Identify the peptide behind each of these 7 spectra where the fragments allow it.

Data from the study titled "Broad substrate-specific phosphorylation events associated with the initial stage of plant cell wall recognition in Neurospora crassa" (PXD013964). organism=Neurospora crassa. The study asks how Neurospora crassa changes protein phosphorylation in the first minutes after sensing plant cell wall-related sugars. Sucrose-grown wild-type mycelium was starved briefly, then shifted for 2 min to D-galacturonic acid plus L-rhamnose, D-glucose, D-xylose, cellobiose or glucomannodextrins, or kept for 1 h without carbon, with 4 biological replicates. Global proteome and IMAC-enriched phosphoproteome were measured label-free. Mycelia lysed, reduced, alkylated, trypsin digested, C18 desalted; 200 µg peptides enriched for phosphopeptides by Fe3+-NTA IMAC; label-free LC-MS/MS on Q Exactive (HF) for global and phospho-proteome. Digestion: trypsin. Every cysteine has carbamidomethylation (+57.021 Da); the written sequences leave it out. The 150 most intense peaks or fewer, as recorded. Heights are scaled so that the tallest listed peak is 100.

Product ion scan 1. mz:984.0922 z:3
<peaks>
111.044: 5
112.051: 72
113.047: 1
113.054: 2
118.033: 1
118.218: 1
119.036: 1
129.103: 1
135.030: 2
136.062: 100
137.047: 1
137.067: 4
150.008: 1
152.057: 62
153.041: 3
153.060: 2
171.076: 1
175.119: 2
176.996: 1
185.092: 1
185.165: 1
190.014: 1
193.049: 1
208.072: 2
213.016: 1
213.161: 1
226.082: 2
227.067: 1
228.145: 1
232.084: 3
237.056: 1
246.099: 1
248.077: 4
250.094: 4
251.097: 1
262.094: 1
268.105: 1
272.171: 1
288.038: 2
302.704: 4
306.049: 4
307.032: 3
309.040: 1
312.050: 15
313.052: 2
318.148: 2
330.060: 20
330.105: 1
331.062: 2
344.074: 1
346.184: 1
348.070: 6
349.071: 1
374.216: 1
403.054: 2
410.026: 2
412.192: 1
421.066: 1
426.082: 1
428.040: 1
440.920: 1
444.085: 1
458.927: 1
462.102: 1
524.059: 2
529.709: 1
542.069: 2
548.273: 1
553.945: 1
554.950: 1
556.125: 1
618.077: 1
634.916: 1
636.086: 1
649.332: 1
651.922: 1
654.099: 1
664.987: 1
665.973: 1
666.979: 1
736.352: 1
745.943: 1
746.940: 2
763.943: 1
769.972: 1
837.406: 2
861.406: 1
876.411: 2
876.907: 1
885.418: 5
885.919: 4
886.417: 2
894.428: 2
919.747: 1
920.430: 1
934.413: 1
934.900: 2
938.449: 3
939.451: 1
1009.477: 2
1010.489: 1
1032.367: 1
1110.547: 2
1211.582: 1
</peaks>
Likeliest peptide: DRS[Phospho]NTM[Oxidation]TTSTTSATTSTTATTSTTTGNR (less likely, 5%) / DRSNTM[Oxidation]TTSTTSATTS[Phospho]TTATTSTTTGNR (less likely, 5%) / DRSNTM[Oxidation]TTSTTS[Phospho]ATTSTTATTSTTTGNR (less likely, 5%) / DRSNTM[Oxidation]TTS[Phospho]TTSATTSTTATTSTTTGNR (less likely, 5%)
Explained peaks for the leading candidate: y1 175.119, y3 346.184, y5 548.273, y6 649.332, y7 736.352, y8 837.406, y9 938.449, y10 1009.477, y11 1110.547, y12 1211.582, y9-H2O 920.430, y9 M+1 939.451, y10 M+1 1010.489

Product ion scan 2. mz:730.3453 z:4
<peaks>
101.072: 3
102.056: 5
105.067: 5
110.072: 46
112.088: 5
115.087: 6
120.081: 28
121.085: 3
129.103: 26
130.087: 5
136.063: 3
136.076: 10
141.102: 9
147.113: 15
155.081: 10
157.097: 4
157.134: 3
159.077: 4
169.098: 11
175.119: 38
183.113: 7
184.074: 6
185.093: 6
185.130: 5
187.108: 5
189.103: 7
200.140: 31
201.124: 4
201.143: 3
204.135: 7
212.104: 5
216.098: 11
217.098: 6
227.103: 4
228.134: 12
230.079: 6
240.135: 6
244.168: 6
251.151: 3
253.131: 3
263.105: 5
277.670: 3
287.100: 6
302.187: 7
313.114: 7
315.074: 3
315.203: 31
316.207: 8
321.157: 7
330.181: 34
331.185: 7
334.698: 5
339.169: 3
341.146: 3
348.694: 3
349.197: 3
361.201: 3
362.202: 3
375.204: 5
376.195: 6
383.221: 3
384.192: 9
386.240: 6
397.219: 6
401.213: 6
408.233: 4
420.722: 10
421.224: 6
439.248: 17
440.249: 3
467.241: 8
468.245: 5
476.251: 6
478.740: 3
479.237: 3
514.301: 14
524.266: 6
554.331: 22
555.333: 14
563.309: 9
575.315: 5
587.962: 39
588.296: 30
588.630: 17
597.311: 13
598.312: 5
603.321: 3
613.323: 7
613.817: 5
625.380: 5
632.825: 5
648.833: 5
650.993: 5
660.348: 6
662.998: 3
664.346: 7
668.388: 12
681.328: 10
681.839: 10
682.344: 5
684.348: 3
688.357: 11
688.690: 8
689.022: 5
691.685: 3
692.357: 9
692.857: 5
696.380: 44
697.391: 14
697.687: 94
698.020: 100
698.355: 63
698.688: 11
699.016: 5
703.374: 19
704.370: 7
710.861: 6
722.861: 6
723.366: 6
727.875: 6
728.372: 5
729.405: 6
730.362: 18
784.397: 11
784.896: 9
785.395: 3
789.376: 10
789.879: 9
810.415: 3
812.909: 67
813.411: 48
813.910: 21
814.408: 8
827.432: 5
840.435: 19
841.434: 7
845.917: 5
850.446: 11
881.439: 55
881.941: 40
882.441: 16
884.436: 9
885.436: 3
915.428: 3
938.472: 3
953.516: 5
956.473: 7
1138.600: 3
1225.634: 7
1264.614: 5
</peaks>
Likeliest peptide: KRENS[Phospho]VPGPSSSSAASASGGAIHGAVNGTGK (highly likely, 85%)
Precursor mass error: -5.4 ppm; Cleavages seen: 13 of 30
Explained peaks: y1 147.113, y2 204.135, y5 476.251, y6 575.315, y8 703.374, y9 840.435, y9(2+) 420.722, y10 953.516, y12(3+) 361.201, y13 1138.600, y14 1225.634, y14(2+) 613.323, y15(2+) 648.833, y16(2+) 692.357, y17(2+) 727.875, y1-H2O 129.103, y1-NH3 130.087, y2-NH3 187.108, b3-NH3 397.219, b5-H3PO4 597.311, b6-H3PO4 696.380, b6-H3PO4(2+) 348.694, b8-H3PO4 850.446, int(ASG) 216.098, int(GAV) 228.134, int(PGPS) 339.169, immonium E 102.056, immonium H 110.072, immonium R-NH3 112.088, y9(2+) M+1 421.224, b5-H3PO4 M+1 598.312, y16(2+) M+1 692.857, y17(2+) M+1 728.372, y9 M+1 841.434

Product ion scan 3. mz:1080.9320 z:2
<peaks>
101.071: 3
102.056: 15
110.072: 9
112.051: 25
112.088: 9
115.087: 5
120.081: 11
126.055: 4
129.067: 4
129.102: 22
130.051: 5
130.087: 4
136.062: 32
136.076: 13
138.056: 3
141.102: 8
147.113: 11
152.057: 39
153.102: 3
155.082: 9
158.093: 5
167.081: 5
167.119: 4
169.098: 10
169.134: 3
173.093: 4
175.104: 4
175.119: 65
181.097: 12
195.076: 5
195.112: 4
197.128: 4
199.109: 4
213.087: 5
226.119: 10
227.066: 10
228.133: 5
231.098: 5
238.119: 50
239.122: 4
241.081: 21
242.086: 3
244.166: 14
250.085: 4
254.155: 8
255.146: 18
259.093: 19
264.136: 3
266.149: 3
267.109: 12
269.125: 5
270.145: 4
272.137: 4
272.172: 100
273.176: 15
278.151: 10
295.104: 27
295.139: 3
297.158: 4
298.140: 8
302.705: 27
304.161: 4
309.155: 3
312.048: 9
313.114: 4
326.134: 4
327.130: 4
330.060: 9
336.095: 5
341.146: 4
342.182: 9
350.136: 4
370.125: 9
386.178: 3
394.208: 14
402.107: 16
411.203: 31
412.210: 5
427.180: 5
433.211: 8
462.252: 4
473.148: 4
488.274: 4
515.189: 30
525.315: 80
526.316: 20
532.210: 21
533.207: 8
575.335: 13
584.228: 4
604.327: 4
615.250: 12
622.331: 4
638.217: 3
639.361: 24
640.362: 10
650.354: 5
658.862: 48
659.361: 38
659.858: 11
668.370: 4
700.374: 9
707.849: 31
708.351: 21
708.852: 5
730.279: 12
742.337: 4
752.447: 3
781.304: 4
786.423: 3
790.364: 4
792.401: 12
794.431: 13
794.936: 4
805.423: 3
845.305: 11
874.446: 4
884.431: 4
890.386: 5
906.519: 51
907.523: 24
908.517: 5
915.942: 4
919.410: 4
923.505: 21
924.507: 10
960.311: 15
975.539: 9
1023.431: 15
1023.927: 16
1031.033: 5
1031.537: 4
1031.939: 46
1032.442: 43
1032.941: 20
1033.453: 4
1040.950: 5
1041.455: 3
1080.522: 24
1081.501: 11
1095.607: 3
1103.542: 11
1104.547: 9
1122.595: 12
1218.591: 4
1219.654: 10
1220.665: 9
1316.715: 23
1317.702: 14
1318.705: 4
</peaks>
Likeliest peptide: NRDNDDDDGTAS[Phospho]TEGIMVR (about even, 40%) / NRDNDDDDGT[Phospho]ASTEGIMVR (less likely, 30%) / NRDNDDDDGTAST[Phospho]EGIMVR (less likely, 20%)
Explained peaks for the leading candidate: y1 175.119, y5 575.335, y7 805.423, b3 386.178, b5 615.250, b6 730.279, b7 845.305, y1-NH3 158.093, y8-H3PO4 874.446, y12-H3PO4 1218.591, precursor-H3PO4(2+) 1031.939, immonium E 102.056, immonium R-NH3 112.088, precursor-H3PO4(2+) M+1 1032.442, precursor-H3PO4(2+) M+2 1032.941

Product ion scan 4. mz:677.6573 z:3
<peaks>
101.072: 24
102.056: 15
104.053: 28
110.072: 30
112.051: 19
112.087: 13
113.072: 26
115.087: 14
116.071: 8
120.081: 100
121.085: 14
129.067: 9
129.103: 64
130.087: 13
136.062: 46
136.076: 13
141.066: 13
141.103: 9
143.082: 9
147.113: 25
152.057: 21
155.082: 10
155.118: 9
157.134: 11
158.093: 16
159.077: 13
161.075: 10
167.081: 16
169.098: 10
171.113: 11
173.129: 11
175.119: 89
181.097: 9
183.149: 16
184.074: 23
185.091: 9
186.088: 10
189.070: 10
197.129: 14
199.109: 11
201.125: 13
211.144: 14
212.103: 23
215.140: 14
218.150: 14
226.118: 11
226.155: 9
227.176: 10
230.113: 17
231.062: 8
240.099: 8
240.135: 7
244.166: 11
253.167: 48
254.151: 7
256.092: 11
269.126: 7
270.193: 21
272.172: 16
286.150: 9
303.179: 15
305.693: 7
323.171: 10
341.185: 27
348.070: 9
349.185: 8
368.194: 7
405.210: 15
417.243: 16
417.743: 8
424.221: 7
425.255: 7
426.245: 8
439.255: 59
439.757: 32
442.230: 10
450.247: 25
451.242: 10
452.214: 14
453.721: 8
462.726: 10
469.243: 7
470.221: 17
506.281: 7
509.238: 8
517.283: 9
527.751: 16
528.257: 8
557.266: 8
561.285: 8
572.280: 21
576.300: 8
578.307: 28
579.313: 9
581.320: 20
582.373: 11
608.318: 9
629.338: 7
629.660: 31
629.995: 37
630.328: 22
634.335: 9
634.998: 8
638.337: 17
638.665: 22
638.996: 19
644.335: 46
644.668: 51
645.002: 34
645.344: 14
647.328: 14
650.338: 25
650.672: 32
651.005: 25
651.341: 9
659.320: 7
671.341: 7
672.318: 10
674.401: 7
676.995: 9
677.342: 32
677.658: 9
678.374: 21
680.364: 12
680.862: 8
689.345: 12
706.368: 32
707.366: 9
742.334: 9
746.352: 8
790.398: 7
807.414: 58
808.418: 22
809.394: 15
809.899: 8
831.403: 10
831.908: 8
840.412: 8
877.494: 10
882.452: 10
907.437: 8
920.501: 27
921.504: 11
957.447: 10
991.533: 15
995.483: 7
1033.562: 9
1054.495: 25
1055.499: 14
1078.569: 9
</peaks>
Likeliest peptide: QGSLTGES[Phospho]LSALTQQFQR (more likely than not, 65%) / QGSLT[Phospho]GESLSALTQQFQR (less likely, 25%) / QGS[Phospho]LTGESLSALTQQFQR (less likely, 5%)
Explained peaks for the leading candidate: y1 175.119, y2 303.179, y3 450.247, y4 578.307, y5 706.368, y6 807.414, y7 920.501, y8 991.533, y9 1078.569, b2 186.088, y2-NH3 286.150, y4-NH3 561.285, y5-NH3 689.345, b3-NH3 256.092, b4-H2O 368.194, b5-H2O 469.243, b8-H3PO4 742.334, a1 101.072, a2 158.093, precursor(3+) 677.658, immonium E 102.056, immonium R-NH3 112.087, immonium F 120.081, immonium F M+1 121.085, y4 M+1 579.313, y5 M+1 707.366, y6 M+1 808.418, y7 M+1 921.504

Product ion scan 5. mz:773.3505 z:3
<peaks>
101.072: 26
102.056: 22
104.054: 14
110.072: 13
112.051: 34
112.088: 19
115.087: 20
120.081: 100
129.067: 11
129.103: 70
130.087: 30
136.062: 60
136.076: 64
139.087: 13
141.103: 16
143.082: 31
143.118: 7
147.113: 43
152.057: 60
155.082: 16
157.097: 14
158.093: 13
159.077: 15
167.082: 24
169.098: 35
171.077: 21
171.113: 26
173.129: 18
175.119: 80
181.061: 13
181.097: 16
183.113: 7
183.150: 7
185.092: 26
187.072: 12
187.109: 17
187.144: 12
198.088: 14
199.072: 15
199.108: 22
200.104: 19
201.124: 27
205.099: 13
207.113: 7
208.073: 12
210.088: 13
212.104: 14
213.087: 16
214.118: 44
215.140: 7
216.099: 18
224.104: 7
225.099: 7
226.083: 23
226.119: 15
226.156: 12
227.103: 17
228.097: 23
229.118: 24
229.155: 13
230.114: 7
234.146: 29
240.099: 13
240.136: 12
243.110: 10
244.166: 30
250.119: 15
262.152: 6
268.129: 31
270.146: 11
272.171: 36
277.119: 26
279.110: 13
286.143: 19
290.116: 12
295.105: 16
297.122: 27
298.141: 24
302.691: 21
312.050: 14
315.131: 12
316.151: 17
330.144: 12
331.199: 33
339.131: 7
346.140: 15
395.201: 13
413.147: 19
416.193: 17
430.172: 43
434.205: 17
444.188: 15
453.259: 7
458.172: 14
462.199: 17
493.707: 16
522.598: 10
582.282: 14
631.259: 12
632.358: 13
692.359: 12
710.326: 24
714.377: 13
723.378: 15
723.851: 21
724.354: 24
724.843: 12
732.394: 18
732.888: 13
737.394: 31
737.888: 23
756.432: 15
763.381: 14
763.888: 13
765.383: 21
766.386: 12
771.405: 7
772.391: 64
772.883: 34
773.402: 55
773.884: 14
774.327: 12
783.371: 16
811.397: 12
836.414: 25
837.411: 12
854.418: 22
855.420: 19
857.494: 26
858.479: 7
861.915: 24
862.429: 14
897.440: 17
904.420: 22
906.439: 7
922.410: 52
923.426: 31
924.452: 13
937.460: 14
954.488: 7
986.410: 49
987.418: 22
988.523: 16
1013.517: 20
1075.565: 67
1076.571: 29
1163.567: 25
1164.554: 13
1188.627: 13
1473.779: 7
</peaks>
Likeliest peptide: QNSY[Phospho]GNTPSTISMTARPTPSK (about even, 55%) / QNS[Phospho]YGNTPSTISMTARPTPSK (less likely, 25%) / QNSYGNT[Phospho]PSTISMTARPTPSK (less likely, 10%)
Explained peaks for the leading candidate: y1 147.113, y2 234.146, y3 331.199, y7 756.432, y8 857.494, y9 988.523, y10 1075.565, y11 1188.627, y14 1473.779, y14(2+) 737.394, b2 243.110, b3 330.144, y1-H2O 129.103, y1-NH3 130.087, y3-H2O(2+) 157.097, y16-NH3(2+) 836.414, b2-H2O 225.099, b2-NH3 226.083, a1 101.072, immonium M 104.054, immonium R-NH3 112.088, immonium Y 136.076, y10 M+1 1076.571

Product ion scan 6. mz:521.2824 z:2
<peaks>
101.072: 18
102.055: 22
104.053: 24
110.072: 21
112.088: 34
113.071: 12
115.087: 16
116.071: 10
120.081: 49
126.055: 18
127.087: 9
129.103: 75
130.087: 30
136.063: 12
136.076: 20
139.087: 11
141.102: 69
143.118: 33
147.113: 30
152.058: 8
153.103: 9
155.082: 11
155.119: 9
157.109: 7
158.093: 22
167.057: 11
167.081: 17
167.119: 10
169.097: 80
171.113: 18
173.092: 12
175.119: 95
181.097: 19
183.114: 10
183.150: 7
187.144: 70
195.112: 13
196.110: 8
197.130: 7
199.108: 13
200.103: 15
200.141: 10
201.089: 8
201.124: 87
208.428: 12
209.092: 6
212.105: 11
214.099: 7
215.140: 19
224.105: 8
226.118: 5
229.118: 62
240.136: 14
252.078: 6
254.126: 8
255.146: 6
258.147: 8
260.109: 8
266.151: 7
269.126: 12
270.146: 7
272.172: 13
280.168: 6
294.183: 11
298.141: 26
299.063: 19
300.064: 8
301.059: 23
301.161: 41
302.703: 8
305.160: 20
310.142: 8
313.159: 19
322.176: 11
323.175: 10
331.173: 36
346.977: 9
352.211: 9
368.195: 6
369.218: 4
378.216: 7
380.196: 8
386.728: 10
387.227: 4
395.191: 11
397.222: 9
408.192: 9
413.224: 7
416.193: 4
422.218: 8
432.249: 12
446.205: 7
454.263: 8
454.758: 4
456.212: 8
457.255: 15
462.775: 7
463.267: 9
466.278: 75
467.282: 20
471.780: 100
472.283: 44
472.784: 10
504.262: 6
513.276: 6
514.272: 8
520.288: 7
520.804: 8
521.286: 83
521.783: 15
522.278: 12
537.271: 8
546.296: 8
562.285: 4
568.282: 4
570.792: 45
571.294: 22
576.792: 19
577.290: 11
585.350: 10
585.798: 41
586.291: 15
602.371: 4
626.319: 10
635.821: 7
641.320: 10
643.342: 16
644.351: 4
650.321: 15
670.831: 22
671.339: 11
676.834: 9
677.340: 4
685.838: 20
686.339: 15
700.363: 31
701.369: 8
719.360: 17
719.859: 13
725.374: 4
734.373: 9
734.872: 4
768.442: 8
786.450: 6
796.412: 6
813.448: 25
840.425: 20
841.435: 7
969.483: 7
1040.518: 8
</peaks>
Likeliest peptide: VELGPNGVEK (almost certain, 99%)
Precursor mass error: +0.0 ppm; Cleavages seen: 6 of 9
Explained peaks: y1 147.113, y4 432.249, y5 546.296, y6 643.342, y6(2+) 322.176, y7 700.363, y8 813.448, b2 229.118, y1-H2O 129.103, y1-NH3 130.087, y2-H2O 258.147, y6-NH3 626.319, y8-NH3 796.412, b7-NH3 650.321, a2 201.124, precursor(2+) 521.286, immonium E 102.055, precursor(2+) M+1 521.783, y6 M+1 644.351, y7 M+1 701.369

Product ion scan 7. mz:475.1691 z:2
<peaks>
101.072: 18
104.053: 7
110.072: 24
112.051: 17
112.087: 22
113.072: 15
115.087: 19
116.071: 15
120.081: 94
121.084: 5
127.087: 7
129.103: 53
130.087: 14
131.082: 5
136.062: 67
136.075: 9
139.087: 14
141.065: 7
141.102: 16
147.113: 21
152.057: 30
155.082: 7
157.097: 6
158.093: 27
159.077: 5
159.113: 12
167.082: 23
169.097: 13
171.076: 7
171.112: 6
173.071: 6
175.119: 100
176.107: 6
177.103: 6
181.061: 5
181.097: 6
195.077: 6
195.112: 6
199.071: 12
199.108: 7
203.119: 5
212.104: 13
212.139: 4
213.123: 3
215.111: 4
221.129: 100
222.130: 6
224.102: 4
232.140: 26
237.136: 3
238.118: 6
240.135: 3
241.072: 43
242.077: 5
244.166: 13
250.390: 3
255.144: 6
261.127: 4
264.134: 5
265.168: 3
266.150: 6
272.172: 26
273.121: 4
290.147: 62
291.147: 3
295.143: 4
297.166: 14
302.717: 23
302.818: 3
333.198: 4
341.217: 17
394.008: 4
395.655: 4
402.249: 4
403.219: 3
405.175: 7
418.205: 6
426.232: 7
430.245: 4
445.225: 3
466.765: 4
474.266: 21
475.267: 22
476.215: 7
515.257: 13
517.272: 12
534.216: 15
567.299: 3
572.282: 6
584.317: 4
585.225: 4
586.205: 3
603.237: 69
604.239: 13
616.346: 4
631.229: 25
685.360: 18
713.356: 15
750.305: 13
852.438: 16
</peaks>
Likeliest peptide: TFS[Phospho]EDDR (highly likely, 95%)
Precursor mass error: +1.1 ppm; Cleavages seen: 4 of 6
Explained peaks: y1 175.119, y2 290.147, y3 405.175, y4 534.216, y1-NH3 158.093, y2-NH3 273.121, y5-H3PO4 603.237, y6-H3PO4 750.305, a2 221.129, immonium R-NH3 112.087, immonium F 120.081, immonium F M+1 121.084, a2 M+1 222.130, y5-H3PO4 M+1 604.239